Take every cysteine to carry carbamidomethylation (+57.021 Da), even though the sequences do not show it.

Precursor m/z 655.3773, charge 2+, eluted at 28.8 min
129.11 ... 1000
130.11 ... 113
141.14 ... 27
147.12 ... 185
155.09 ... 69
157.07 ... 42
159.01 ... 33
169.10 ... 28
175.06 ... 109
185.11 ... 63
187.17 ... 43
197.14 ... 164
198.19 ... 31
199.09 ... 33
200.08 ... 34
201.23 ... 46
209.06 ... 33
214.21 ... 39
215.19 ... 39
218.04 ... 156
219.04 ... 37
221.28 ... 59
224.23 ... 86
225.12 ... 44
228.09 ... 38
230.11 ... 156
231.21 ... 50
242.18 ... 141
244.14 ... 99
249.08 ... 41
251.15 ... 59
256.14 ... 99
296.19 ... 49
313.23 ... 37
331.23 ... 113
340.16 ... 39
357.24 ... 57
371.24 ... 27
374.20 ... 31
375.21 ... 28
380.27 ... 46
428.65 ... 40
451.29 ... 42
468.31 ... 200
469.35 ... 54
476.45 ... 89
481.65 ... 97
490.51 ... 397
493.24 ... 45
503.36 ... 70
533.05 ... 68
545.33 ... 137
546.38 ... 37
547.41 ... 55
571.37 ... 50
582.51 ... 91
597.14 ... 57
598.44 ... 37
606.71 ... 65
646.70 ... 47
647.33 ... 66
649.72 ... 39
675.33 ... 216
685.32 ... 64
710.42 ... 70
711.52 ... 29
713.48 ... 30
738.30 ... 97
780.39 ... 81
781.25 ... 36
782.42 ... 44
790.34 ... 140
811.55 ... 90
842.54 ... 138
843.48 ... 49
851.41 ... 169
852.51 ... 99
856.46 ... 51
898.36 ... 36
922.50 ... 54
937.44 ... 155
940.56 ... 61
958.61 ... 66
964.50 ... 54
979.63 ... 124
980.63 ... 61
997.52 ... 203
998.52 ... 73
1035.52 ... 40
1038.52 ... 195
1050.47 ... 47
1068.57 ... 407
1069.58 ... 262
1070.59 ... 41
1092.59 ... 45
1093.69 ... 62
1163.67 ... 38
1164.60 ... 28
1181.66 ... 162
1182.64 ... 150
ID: KLAGETLEHLAK
Match confidence: 0.99
Elemental formula: C58H100N16O18 | Precursor error: -0.1 ppm | Cleavages seen: 11 of 11 | Precursor neutral mass: 1308.740 Da | Residues the ladder does not order: none
Ions assigned: 129.11 = y1-H2O, 1068.57 = y10, 490.51 = b9^2+ or y9-H2O^2+, 1069.58 = y10 iso1, 997.52 = y9, 468.31 = y4, 147.12 = y1, 1181.66 = y11, 218.04 = y2, 1182.64 = y11 iso1, 242.18 = b2, 842.54 = b8, 979.63 = b9, 331.23 = y3, 582.51 = b11^2+ or y11-H2O^2+, 811.55 = y7, 224.23 = b2-H2O, 998.52 = y9 iso1, 710.42 = y6, 980.63 = b9 iso1, 940.56 = y8, 922.50 = y8-H2O, 469.35 = y4 iso1, 296.19 = b3-NH3, 843.48 = b8 iso1, 1050.47 = y10-H2O, 1092.59 = b10, 451.29 = y4-NH3, 214.21 = a2, 713.48 = b7, 711.52 = y6 iso1

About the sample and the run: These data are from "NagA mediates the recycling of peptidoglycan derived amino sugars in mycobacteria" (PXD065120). In terms of species, the sample is from Mycolicibacterium smegmatis. The sample: material: whole cells; medium: Middlebrook 7H9; time: mid-exponential phase (OD600 0.8); genotype: wild type. The proteins had been digested by trypsin. Mass spectrometer: Orbitrap Fusion. Low-resolution MS/MS; allow 0.5 m/z on fragment masses.